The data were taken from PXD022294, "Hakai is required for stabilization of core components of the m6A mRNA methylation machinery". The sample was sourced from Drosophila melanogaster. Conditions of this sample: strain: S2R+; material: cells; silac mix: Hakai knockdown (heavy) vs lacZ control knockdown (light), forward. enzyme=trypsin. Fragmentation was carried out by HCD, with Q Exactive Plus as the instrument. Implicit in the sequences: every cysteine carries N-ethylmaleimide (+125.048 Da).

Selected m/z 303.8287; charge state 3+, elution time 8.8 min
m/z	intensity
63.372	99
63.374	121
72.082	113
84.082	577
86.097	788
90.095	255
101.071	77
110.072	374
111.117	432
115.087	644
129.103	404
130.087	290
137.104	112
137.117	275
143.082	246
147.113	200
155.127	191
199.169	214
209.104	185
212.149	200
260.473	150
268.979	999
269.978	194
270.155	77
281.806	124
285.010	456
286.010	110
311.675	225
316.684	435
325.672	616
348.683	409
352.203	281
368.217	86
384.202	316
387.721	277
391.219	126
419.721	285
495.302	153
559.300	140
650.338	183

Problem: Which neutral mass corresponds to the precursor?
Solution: 908.464 Da, from (m/z − 1.00728) × 3.

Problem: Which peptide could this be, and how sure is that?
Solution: AAAHM(+15.99)SLGK(+8.01)
Probability: 0.99

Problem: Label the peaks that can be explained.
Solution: 86.097 imm L/I, 110.072 imm H, 115.087 a_2, 137.117 y_1-H2O, 143.082 b_2, 155.127 y_1, 212.149 y_2, 316.684 y_6-CH4SO++, 348.683 y_6++, 352.203 y_7-CH4SO++, 384.202 y_7++, 387.721 y_8-CH4SO++, 419.721 y_8++, 495.302 y_5-CH4SO, 559.300 y_5

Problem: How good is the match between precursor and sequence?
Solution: Referenced to the computed m/z of 303.8283, the error is +1.5 ppm.

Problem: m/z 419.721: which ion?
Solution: What appears at m/z 419.721 is y_8++, namely the last 8 residues (AAHMSLGK), charge 2+.

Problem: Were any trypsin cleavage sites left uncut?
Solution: None.

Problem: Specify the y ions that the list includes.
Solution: y1, y2, y5, y6, y7 and y8.